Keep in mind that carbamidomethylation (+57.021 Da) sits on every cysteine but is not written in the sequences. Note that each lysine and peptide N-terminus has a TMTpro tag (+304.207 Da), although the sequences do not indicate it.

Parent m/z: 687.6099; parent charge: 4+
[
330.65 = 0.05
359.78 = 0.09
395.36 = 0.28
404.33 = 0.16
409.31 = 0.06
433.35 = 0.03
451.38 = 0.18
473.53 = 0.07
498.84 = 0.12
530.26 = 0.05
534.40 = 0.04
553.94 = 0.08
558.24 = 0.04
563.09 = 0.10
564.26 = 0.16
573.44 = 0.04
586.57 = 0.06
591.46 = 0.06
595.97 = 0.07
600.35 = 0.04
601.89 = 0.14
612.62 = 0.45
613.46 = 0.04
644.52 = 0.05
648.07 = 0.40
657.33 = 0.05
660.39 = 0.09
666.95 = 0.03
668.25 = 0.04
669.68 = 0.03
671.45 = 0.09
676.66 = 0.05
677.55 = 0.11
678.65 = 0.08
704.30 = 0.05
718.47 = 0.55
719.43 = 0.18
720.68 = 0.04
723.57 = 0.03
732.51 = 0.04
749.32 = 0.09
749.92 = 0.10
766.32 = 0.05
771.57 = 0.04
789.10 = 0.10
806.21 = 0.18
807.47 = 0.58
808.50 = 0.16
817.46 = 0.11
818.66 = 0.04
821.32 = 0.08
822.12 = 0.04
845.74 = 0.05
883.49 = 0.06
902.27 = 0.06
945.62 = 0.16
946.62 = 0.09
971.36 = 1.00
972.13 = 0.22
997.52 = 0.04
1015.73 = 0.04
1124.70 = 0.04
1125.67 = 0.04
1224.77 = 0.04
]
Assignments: 718.47 [y_6]; 359.78 [y_6²⁺]; 817.46 [y_7]; 409.31 [y_7²⁺]; 945.62 [y_8]; 586.57 [y_10²⁺]; 671.45 [y_12²⁺]; 821.32 [y_16²⁺]; 971.36 [y_19²⁺]; 433.35 [b_2]; 534.40 [b_3]; 591.46 [b_4]; 807.47 [b_6]; 404.33 [b_6²⁺]; 553.94 [b_9²⁺]; 732.51 [b_14²⁺]; 789.10 [b_15²⁺]; 1015.73 [b_19²⁺]; 573.44 [b_4-H2O]; 660.39 [b_5-H2O]; 719.43 [y_6 13C]; 808.50 [b_6 13C]; 818.66 [y_7 13C]; 946.62 [y_8 13C]
Candidates:
* GATGSEPDSGDGAGILLQVPDAFLR (prob. 0.99)
Modifications: only the fixed ones | Chemical formula: C113[13C]7H192N30[15N]2O41 | Calculated mass: 2746.4098 Da | Matched intensity: 51% | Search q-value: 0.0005 | Measured neutral mass: 2746.410 Da

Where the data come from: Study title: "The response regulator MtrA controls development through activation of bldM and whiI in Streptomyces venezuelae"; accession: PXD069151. The sample was prepared from Streptomyces venezuelae. Sample details: strain: NRRL B-65442; material: mycelium from agar colonies; time: 5 days; mixed channels: wild type and mtrA deletion, each on MYM agar and R2YE agar; genome: NZ_CP018074.1. Protease: trypsin. How were the spectra acquired? On Orbitrap Eclipse, using CID. Fragments were measured at unit resolution, so match them within 0.5 m/z.